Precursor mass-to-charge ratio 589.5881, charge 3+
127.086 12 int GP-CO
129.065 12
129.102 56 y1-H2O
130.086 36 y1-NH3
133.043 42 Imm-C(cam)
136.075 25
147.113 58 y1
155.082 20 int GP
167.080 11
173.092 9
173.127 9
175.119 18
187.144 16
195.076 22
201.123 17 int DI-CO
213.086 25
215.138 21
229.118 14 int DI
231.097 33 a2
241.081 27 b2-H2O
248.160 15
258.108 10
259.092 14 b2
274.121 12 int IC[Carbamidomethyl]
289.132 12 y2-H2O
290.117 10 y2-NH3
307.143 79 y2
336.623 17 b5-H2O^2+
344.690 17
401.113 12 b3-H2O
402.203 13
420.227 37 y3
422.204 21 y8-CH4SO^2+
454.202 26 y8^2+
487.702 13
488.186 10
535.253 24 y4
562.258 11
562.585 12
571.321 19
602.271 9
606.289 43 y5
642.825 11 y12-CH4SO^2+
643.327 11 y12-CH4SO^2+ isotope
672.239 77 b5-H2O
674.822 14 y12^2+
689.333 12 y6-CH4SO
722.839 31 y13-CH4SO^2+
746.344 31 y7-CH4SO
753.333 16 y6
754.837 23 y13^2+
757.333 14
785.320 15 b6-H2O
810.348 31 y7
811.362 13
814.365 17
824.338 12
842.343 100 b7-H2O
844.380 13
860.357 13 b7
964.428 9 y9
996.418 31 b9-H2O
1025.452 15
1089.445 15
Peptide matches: {"EEC[Carbamidomethyl]DRLGPGM[Oxidation]ADIC[Carbamidomethyl]K": "secure, 99%"}
Error: -0.5 ppm
Share of listed intensity explained: 72%
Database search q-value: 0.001
Residues the ladder does not order: D4-L6

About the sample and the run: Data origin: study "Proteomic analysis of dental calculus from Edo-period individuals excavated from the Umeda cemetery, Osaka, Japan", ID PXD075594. Conditions of this sample: organism: Homo sapiens; material: dental calculus (archaeological). Cleavage enzyme: trypsin. Run on Q Exactive Plus, fragmented with HCD.